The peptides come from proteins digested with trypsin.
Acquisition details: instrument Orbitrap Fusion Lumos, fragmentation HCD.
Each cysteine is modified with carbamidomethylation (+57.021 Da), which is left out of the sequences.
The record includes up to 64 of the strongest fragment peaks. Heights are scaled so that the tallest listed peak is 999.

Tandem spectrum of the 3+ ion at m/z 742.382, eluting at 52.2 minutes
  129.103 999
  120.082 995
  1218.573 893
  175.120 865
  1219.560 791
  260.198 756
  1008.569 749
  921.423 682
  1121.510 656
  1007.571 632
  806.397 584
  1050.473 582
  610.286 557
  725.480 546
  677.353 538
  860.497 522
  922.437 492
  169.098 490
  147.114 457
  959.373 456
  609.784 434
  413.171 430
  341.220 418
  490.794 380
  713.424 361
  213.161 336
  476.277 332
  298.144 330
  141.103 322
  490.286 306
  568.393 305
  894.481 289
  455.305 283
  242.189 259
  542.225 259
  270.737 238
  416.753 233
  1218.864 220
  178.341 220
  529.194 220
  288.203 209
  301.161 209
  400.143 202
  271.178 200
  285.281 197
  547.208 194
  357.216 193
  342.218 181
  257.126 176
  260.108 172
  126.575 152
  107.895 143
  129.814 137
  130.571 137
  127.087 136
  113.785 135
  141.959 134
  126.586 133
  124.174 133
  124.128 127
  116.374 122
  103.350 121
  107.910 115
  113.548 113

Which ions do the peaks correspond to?
147.114  y1 +K
260.198  y2 +I
476.277  y4 +TD
677.353  y6 +NS
806.397  y7 +E
921.423  y8 +D
1050.473  y9 +E
1121.510  y10 +A
1218.573  y11 +P
609.784  y11 2+
242.189  b2 +LK
357.216  b3 +D
713.424  b6 +KVE
860.497  b7 +F
1007.571  b8 +F
129.103  y1-H2O
298.144  int(PAE)
413.171  int(PAED)
120.082  immonium F
610.286  y11 2+ M+1
1008.569  b8 M+1

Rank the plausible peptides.
LKDKVEFFPAEDENSTDIK
Estimated probability: 90%
Other candidates: none

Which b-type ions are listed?
b2, b3, b6, b7 and b8.